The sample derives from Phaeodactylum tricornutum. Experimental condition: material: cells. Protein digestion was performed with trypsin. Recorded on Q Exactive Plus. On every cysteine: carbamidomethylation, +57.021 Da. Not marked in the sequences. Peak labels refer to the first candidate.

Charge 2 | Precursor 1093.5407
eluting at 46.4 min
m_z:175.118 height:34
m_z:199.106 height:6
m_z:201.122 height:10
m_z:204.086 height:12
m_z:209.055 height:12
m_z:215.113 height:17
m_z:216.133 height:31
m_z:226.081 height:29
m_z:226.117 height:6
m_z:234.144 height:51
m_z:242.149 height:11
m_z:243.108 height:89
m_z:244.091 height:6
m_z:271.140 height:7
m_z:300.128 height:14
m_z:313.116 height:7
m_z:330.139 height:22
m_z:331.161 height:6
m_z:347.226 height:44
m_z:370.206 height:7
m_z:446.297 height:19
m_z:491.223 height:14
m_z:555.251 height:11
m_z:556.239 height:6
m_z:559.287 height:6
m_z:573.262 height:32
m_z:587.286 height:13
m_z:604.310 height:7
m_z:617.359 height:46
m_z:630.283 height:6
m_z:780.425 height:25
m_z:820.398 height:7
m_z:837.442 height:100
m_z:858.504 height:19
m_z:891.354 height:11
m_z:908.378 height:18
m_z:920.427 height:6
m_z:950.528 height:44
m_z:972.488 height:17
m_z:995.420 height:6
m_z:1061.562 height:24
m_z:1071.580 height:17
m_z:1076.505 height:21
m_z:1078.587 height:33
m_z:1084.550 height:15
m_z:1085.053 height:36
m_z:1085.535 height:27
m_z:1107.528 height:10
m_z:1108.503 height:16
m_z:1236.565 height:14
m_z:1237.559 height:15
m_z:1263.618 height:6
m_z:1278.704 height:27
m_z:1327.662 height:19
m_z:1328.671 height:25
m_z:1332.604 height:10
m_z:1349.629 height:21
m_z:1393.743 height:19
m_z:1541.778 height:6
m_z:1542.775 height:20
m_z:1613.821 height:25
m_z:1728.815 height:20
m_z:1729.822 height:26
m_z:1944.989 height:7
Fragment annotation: y_2 234.14, y_3 347.23, y_4 446.30, y_6 617.36, y_7 780.43, y_8 837.44, y_9 950.53, y_10 1078.59, y_12 1278.70, y_13 1393.74, y_15 1613.82, y_16 1728.82, y_18²⁺ 972.49, b_2 243.11, b_3 330.14, b_5 573.26, b_6 630.28, b_8 908.38, b_9 995.42, b_10 1108.50, b_11 1236.57, b_12 1349.63, b_17²⁺ 920.43, y_2-H2O 216.13, y_10-NH3 1061.56, b_2-NH3 226.08, b_3-NH3 313.12, b_5-H2O 555.25, b_5-NH3 556.24, b_8-NH3 891.35, b_12-NH3 1332.60, a_2 215.11, prec-H2O²⁺ 1084.55, SI internal 201.12, IQ internal 242.15, GNV internal 271.14, SKD internal 331.16, prec-H2O²⁺ M+1 1085.05, b_11 M+1 1237.56, y_16 M+1 1729.82
Suggested sequence: NQSKDGYDSIQIGYGNVLSK, probability 99%
Modified residues: none
Molecular formula: C94H148N26O34
Mass error: +0.8 ppm
Matched intensity: 75%
Bond coverage: 16 of 19
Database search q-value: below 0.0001
Source protein: Large ribosomal subunit protein uL3c (rpl3, A0T0H8)
Residues the ladder does not order: N1-Q2, G15-N16, S19-K20